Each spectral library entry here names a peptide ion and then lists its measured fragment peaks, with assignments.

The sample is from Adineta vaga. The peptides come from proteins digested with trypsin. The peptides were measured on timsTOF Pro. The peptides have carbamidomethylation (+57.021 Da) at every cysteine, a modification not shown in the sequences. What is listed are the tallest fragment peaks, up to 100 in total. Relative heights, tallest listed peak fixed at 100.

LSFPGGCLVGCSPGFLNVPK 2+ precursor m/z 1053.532
226.1527	2	y2-H2O
244.1647	15	y2
246.1266	1	?
302.1483	1	internal FPG
330.1812	8	b3-H2O
343.2366	8	y3
372.1338	5	internal PGGC
394.2114	3	?
427.2325	2	b4-H2O
428.1935	4	?
445.2504	2	b4
457.2275	2	?
457.2754	9	y4
484.2528	2	b5-H2O
485.2190	9	internal PGGCL
497.2140	1	?
502.2643	5	b5
503.2406	1	?
529.2797	2	internal PGFLN
541.2766	2	b6-H2O
556.2922	2	?
557.2974	2	?
559.2882	3	b6
563.2595	1	?
570.3658	15	y5
584.2870	14	internal PGGCLV
588.2242	4	?
598.3042	2	?
610.2969	3	?
616.3074	3	?
628.3463	3	internal PGFLNV
632.2878	3	?
641.3088	4	?
697.3656	2	?
701.3091	6	b7-H2O
715.3782	2	?
717.4300	2	y6
718.4315	4	?
719.3184	17	b7
731.3550	5	?
735.8610	1	?
736.3491	1	?
741.3898	2	?
758.3594	3	?
773.3350	2	?
774.4502	5	y7
774.8953	2	?
784.3981	1	?
800.3813	6	?
801.3373	3	?
804.4117	2	a8
814.3922	6	b8-H2O
815.3823	1	?
815.4124	1	?
818.3901	2	?
821.9188	1	?
832.4019	14	b8
833.3632	2	?
834.4005	3	?
857.4132	2	?
871.4322	2	y17-NH3^2+
871.5032	24	y8
875.4022	2	?
879.9378	100	y17^2+
880.2264	2	?
880.9135	2	?
886.4538	1	?
888.3643	2	?
903.4754	5	a9
913.4625	14	b9-H2O
915.3973	1	?
931.4733	27	b9
931.9502	4	?
932.4591	25	?
933.4767	6	?
934.4456	2	?
953.4699	34	y18^2+
958.5328	18	y9
988.4949	5	b10
996.9803	1	y19^2+
998.4922	1	?
1031.5146	2	?
1044.5217	6	precursor-H2O^2+
1045.0211	9	precursor-NH3^2+
1055.4397	2	?
1055.9586	4	?
1118.5612	8	y10
1131.5179	2	?
1148.5286	4	b11
1149.5254	4	b11 isotope
1158.5562	2	y11-NH3
1175.5865	36	y11
1176.5455	1	?
1217.5454	3	b12-H2O
1235.5563	6	b12
1237.5439	2	?
1274.6514	11	y12
1387.7389	2	y13
1388.7399	4	y13 isotope
1662.8271	1	?
Assignment confidence: near certain